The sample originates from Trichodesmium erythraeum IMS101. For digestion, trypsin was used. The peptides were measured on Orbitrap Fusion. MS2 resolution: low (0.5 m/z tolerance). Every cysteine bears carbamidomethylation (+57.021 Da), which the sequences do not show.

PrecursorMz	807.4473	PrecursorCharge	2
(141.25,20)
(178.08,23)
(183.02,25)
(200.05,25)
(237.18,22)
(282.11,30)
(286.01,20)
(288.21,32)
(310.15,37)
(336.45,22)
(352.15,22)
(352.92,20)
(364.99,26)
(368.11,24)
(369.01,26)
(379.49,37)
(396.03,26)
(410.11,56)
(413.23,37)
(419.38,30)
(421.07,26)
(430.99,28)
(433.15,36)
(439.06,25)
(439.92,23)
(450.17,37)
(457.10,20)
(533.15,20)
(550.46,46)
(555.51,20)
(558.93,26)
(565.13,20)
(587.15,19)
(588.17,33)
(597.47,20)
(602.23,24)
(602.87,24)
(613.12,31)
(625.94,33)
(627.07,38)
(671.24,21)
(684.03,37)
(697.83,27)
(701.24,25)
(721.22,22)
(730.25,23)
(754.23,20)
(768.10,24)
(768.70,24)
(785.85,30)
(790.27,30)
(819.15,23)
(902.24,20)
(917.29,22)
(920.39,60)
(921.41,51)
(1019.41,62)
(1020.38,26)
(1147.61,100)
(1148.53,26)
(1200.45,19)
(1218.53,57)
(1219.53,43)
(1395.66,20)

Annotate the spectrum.
288.21 is y(2) +LR; 419.38 is y(3) +M; 550.46 is y(4) +M; 920.39 is y(8); 1019.41 is y(9) +V; 1147.61 is y(10) +Q; 1218.53 is y(11) +A; 396.03 is b(4); 533.15 is y(4)-17; 450.17 is b(5)-17; 368.11 is a(4); 1020.38 is y(9) isotope; 1148.53 is y(10) isotope; 1219.53 is y(11) isotope

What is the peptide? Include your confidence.
ANPLAQVLSVAMMLR (high)

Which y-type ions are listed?
y2, y3, y4, y8, y9, y10 and y11.